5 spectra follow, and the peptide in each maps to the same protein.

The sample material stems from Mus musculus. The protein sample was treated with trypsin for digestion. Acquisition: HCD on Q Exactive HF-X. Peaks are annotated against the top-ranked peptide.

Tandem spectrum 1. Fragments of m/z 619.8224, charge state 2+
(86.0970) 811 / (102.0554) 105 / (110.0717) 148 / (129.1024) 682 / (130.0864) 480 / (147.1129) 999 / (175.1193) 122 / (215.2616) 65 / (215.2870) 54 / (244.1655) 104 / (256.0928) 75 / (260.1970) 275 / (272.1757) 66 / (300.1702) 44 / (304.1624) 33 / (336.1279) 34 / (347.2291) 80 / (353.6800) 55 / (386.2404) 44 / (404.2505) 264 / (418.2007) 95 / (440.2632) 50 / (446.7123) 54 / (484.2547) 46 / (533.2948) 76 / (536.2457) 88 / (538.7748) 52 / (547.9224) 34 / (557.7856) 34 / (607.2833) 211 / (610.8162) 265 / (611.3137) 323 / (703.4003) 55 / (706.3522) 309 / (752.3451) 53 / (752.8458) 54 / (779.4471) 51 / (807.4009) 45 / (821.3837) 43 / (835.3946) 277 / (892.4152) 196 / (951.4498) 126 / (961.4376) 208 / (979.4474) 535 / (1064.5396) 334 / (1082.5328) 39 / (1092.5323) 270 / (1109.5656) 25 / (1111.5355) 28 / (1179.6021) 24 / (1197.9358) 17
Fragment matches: 86.0970 = L/I immonium, 102.0554 = E immonium, 129.1024 = y1-H2O, 130.0864 = y1-NH3, 147.1129 = y1, 260.1970 = y2, 347.2291 = y3, 353.6800 = b6^2+, 386.2404 = y4-H2O, 404.2505 = y4, 418.2007 = b7^2+, 446.7123 = b8^2+, 533.2948 = y5, 536.2457 = b4, 607.2833 = b5, 610.8162 = precursor-H2O^2+, 611.3137 = precursor-NH3^2+, 703.4003 = y7, 706.3522 = b6, 807.4009 = a7, 835.3946 = b7, 892.4152 = b8, 951.4498 = a9, 961.4376 = b9-H2O, 979.4474 = b9, 1064.5396 = a10, 1082.5328 = y10, 1092.5323 = b10
Rank 1: RSYEAVEGSIK (almost certain)

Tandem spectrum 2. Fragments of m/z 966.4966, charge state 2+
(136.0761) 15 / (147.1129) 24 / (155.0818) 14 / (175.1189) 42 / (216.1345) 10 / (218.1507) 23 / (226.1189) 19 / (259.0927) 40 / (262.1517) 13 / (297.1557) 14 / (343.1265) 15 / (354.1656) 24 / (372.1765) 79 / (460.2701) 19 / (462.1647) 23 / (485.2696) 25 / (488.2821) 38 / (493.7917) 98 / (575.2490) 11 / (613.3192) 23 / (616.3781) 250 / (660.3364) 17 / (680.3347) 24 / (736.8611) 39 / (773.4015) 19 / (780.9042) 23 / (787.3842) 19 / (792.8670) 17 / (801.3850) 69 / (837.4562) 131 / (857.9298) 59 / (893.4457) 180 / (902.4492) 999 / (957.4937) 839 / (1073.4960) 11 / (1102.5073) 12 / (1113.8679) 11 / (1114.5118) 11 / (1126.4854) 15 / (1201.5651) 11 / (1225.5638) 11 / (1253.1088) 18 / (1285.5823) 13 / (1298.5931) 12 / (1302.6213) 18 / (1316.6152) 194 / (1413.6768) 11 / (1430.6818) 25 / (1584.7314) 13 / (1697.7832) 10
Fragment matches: 147.1129 = y1, 218.1507 = y2, 259.0927 = b2, 354.1656 = b3-H2O, 372.1765 = b3, 460.2701 = y4, 462.1647 = internal-QSMD, 493.7917 = y8^2+, 613.3192 = b5, 616.3781 = y5, 660.3364 = y11^2+, 736.8611 = b12^2+, 780.9042 = y13^2+, 792.8670 = b13-NH3^2+, 801.3850 = b13^2+, 837.4562 = y14^2+, 857.9298 = b14^2+, 893.4457 = b15^2+, 957.4937 = precursor-H2O^2+, 1102.5073 = b9, 1298.5931 = b11-H2O, 1316.6152 = b11, 1584.7314 = b13-NH3
Rank 1: EELIQSMDRVDREIAK (almost certain)

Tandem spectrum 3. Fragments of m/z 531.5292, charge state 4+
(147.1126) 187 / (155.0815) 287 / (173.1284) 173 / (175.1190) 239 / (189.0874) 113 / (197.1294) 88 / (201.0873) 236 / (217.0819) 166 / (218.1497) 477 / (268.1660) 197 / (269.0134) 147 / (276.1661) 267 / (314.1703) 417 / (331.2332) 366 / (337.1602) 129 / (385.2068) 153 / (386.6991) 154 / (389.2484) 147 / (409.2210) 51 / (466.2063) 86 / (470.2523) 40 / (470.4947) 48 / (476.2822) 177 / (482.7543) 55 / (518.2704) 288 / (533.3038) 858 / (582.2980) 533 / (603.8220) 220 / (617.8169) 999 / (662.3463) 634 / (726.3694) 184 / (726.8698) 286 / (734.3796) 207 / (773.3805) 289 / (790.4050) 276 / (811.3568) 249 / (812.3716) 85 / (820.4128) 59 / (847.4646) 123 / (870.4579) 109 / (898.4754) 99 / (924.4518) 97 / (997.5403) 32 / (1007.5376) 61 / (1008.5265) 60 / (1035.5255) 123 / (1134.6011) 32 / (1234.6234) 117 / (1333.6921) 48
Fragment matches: 175.1190 = y1, 276.1661 = y2, 337.1602 = b3, 385.2068 = internal-EGVV, 386.6991 = y7-H2O^2+, 389.2484 = y3, 466.2063 = b4, 476.2822 = y4, 518.2704 = b10^2+, 533.3038 = y5, 582.2980 = b12^2+, 617.8169 = b13^2+, 662.3463 = y6, 773.3805 = y7-NH3, 790.4050 = y7, 1007.5376 = a10, 1035.5255 = b10, 1234.6234 = b13, 1333.6921 = b14
Rank 1: AQHEGVVRGTAGAVQEGSITR (almost certain)

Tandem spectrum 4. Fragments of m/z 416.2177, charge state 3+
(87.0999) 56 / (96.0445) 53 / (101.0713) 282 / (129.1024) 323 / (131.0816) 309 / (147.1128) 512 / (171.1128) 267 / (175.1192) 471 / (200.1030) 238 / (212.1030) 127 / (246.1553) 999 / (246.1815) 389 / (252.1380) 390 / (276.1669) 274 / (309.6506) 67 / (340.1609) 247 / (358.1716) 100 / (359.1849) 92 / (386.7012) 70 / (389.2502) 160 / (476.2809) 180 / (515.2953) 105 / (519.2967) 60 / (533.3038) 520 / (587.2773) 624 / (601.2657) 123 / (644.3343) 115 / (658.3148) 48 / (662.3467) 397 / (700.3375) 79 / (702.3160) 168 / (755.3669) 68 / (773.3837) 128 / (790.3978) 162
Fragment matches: 101.0713 = Q immonium, 131.0816 = a2, 171.1128 = internal-AV, 175.1192 = y1, 200.1030 = internal-AGA, 212.1030 = b3-H2O, 276.1669 = y2, 340.1609 = b5-H2O, 358.1716 = b5, 386.7012 = y7-H2O^2+, 389.2502 = y3, 476.2809 = y4, 515.2953 = y5-H2O, 533.3038 = y5, 644.3343 = y6-H2O, 662.3467 = y6, 773.3837 = y7-NH3, 790.3978 = y7
Rank 1: GTAGAVQEGSITR (almost certain)

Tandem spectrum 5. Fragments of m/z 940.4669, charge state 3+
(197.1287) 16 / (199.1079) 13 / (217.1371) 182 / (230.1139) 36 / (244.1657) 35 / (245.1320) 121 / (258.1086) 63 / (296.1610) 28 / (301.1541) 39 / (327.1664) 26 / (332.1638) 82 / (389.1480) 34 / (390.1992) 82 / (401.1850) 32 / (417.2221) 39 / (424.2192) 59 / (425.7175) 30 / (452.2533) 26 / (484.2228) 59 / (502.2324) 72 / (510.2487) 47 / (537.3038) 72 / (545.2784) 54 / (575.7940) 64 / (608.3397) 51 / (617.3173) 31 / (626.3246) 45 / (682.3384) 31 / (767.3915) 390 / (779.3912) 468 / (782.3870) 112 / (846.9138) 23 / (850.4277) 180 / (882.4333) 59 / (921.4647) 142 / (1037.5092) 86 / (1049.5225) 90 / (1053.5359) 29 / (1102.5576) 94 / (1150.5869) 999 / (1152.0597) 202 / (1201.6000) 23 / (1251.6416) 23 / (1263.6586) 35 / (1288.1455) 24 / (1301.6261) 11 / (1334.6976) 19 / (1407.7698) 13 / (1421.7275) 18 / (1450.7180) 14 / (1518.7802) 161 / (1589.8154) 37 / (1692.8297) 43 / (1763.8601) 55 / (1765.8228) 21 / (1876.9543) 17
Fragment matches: 199.1079 = internal-TP, 217.1371 = a2, 230.1139 = internal-TQ, 245.1320 = b2, 296.1610 = internal-TPP, 327.1664 = internal-PTQ, 332.1638 = b3, 390.1992 = y6^2+, 401.1850 = b4-H2O, 417.2221 = y3, 424.2192 = internal-PPTQ, 425.7175 = y7^2+, 502.2324 = b5-H2O, 537.3038 = internal-PPTQI, 545.2784 = y4, 575.7940 = y10^2+, 608.3397 = internal-PPTQIA, 682.3384 = y5, 779.3912 = y6, 846.9138 = y16^2+, 850.4277 = y7, 882.4333 = y17^2+, 921.4647 = y8, 1049.5225 = y9, 1053.5359 = y20^2+, 1263.6586 = y11, 1288.1455 = y25^2+, 1301.6261 = b13, 1334.6976 = y12, 1421.7275 = y13, 1518.7802 = y14, 1589.8154 = y15, 1692.8297 = y16, 1763.8601 = y17, 1876.9543 = y18
Rank 1: MLSSTPPTQIACAPSAITQAAPHQQNR (almost certain)

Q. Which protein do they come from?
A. Nuclear receptor corepressor 1 (Ncor1, Q60974).